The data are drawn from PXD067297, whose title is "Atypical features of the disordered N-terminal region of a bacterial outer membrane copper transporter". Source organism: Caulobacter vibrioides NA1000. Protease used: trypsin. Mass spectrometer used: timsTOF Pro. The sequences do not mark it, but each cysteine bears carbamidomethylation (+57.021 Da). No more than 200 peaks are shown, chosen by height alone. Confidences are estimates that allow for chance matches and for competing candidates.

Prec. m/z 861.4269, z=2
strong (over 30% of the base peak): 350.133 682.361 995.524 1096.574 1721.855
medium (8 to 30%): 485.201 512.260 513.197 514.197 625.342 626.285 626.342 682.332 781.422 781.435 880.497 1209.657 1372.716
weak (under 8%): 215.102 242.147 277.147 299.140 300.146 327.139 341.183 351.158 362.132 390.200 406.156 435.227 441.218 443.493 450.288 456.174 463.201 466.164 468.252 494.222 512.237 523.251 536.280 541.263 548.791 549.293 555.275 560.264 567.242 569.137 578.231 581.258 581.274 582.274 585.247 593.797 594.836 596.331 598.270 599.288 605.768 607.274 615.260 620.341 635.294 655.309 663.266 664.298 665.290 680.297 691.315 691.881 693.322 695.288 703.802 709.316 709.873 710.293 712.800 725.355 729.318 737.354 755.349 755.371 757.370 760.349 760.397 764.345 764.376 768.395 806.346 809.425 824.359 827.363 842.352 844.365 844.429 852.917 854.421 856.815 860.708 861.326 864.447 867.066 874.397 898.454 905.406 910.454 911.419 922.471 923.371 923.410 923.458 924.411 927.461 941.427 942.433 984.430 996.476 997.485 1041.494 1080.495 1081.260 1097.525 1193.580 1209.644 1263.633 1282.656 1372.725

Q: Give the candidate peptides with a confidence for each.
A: GEYYLTDVVGLAHER
Est. probability: 0.99
Not ruled out: none close

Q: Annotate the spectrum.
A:
1721.86: precursor
682.36: y6
350.13: b3
1096.57: y10
995.52: y9
1209.66: y11
781.44: y7
880.50: y8
1372.72: y12
626.29: b5
513.20: b4
625.34: y5
485.20: a4
512.26: y4
626.34: y5 M+1
842.35: b7
941.43: b8
596.33: y11-H2O²⁺
942.43: b8 M+1
852.92: precursor-NH3²⁺
709.32: b6-H2O
768.40: y13²⁺
548.79: y10²⁺
456.17: EYY internal
541.26: YYLT internal
1097.53: b10
1263.63: b12-H2O
215.10: DV internal
441.22: y3
242.15: GLA internal
923.41: b8-H2O

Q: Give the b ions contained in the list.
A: b3, b4, b5, b7, b8 and b10.

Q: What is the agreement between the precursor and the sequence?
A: Since the calculated m/z is 861.4283, the error works out to -1.6 ppm.

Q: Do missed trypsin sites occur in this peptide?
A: No, none.